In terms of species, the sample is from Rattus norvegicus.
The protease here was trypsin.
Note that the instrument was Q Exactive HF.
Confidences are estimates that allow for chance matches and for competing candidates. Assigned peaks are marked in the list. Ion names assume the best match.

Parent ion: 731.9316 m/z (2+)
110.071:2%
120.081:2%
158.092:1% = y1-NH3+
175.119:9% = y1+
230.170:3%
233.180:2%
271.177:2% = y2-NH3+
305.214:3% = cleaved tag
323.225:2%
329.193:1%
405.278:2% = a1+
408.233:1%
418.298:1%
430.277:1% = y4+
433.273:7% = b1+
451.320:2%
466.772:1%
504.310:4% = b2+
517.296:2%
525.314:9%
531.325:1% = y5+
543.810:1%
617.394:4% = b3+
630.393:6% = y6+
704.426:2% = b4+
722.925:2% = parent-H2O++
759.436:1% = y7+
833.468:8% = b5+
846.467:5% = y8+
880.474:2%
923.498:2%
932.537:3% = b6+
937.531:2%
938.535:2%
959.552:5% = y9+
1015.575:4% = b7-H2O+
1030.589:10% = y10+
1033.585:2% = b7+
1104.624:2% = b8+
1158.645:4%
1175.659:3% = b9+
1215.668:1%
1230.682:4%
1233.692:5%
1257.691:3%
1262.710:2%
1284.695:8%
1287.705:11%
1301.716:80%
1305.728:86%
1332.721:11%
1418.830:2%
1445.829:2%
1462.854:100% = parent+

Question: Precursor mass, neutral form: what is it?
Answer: 1461.849 Da. Working: subtract the proton mass 1.00728 from the m/z, then multiply by 2.

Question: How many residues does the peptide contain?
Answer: Its length is 11 residues.

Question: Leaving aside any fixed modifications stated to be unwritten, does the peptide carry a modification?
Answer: Yes. To report: a TMTpro tag on the N-terminus.

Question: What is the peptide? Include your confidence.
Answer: {"[+304.2071]-QALSEVTAALR": "99%"}

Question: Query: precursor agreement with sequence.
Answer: That is an error of +0.7 ppm, since the calculated m/z is 731.9311.